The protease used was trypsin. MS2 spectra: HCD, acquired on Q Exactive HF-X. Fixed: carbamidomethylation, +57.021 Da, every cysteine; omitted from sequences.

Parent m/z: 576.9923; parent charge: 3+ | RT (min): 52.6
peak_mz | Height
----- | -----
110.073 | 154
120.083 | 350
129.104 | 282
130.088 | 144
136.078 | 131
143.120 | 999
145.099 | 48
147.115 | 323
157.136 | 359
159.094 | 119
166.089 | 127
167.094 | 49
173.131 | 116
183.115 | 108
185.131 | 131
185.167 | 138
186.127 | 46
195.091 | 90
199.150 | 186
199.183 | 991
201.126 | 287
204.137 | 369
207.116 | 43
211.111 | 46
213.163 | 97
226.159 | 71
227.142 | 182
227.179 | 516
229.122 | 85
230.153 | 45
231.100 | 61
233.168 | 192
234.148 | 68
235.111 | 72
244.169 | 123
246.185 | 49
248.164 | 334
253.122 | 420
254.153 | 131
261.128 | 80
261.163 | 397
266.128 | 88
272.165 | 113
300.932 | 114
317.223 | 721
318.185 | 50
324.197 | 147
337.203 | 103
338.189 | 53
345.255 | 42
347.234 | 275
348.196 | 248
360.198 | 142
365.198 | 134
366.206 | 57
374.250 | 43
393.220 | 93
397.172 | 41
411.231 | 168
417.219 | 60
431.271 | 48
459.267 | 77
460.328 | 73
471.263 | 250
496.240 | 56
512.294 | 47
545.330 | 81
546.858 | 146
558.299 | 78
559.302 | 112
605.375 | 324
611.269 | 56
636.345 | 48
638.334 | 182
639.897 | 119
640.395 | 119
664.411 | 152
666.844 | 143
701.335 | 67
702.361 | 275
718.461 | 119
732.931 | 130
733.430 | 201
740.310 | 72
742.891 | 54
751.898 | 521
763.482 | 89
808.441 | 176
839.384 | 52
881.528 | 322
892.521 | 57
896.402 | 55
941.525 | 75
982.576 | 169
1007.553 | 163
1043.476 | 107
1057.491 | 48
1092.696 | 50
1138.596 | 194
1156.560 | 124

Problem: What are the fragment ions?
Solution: 110.07 = H immonium, 120.08 = F immonium, 129.10 = y1-H2O, 130.09 = y1-NH3, 147.12 = y1, 199.18 = a2, 227.18 = b2, 230.15 = y2-H2O, 248.16 = y2, 266.13 = AGH internal, 318.19 = GFI internal, 324.20 = y6-NH3++, 347.23 = y3, 365.20 = VAGH internal, 397.17 = AGHM internal, 638.33 = y11++, 664.41 = y6, 666.84 = y12++, 702.36 = y13++, 742.89 = y14-H2O++, 751.90 = y14++, 763.48 = y7, 808.44 = y15++, 892.52 = y8, 1007.55 = y9, 1138.60 = y10

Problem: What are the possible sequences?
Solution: ILVAGHMDEVGFIVTK, 0.99

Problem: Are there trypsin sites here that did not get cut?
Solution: None.

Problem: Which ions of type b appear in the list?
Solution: b2.